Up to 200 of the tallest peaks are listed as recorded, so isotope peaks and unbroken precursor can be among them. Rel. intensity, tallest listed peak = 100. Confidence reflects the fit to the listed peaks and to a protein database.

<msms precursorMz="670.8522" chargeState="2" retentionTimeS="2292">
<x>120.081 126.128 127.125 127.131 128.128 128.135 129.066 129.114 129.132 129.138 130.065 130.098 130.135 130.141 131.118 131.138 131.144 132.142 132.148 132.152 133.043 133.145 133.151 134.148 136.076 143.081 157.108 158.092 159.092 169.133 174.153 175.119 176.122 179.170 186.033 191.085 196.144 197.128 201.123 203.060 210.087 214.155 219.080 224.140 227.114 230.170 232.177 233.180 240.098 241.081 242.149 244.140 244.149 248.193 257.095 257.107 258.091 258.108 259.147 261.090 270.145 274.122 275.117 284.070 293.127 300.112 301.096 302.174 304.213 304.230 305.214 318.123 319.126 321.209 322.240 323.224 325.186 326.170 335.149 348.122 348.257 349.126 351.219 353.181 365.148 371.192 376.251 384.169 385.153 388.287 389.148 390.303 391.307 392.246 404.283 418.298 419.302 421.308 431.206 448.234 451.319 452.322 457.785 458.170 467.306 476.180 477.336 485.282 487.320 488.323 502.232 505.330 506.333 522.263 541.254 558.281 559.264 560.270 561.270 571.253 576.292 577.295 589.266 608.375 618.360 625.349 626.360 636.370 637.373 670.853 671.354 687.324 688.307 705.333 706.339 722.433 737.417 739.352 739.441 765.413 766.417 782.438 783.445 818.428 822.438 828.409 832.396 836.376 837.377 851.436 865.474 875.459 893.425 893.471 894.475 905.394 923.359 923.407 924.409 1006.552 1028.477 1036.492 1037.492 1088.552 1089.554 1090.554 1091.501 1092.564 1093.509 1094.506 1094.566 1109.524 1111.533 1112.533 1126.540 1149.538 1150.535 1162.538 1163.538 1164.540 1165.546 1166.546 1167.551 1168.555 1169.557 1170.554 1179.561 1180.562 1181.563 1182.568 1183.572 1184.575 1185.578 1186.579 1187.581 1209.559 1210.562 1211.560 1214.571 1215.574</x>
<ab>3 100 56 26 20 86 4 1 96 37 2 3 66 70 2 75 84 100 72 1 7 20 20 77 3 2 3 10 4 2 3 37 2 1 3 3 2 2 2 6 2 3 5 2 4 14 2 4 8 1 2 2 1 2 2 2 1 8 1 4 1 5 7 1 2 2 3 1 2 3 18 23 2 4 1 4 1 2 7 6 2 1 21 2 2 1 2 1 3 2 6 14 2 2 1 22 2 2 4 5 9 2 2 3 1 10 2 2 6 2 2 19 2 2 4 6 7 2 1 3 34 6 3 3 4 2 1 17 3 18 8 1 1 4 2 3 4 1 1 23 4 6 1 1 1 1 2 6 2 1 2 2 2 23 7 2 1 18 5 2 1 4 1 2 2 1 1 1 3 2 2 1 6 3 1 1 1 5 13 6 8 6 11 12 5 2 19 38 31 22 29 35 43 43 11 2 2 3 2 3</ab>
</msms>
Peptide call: [+304.2071]-LSMEQIC[+57.0215]R, 0.99
Theoretical neutral mass: 1339.6913 Da
Error: -1.1 ppm
Share of listed intensity explained: 69%
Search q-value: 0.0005
Source protein: Serine/threonine-protein kinase SIK3 (Sik3, M0RD40)
Position in protein: 306-313
Taxon: Rattus norvegicus
Fragment matches:
126.128	tag reporter
132.142	tag reporter
129.132	tag reporter
128.135	tag reporter
131.144	tag reporter
134.148	tag reporter
131.138	tag reporter
132.148	tag reporter
130.141	tag reporter
130.135	tag reporter
127.125	tag reporter
175.119	y1+
129.138	tag reporter
576.292	y4+
127.131	tag reporter
765.413	b4+
318.123	y2-NH3+
893.471	b5+
418.298	b1+
128.128	tag reporter
133.145	tag reporter
133.151	tag reporter
505.330	b2+
923.407	y7+
670.853	prec++
305.214	cleaved tag
636.370	b3+
390.303	a1+
158.092	y1-NH3+
476.180	internal SMEQ
671.354	prec++ isotope
133.043	imm. C(cam)
335.149	y2+
894.475	b5+ isotope
559.264	y4-NH3+
836.376	y6+
577.295	y4+ isotope
389.148	internal MEQ
487.320	b2-H2O+
558.281	y4-H2O+
348.122	internal SME
924.409	y7+ isotope
448.234	y3+
618.360	b3-H2O+
766.417	b4+ isotope
705.333	y5+
431.206	y3-NH3+
737.417	a4+
608.375	a3+
637.373	b3+ isotope
157.108	y1-H2O+
875.459	b5-H2O+
865.474	a5+
1006.552	b6+
391.307	a1+ isotope
419.302	b1+ isotope
319.126	y2-NH3+ isotope
506.333	b2+ isotope
706.339	y5+ isotope
353.181	internal EQI-H2O
176.122	y1+ isotope
502.232	internal MEQI
477.336	a2+
488.323	b2-H2O+ isotope
837.377	y6+ isotope
560.270	y4-NH3+ isotope
905.394	y7-H2O+
132.152	tag reporter
687.324	y5-H2O+
688.307	y5-NH3+
129.114	imm. R
349.126	internal SME isotope
371.192	internal EQI

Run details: Sample species: Rattus norvegicus. Sample details: material: whole brain. Protease for the digest: trypsin. The instrument was Orbitrap Fusion, and the fragmentation method was HCD.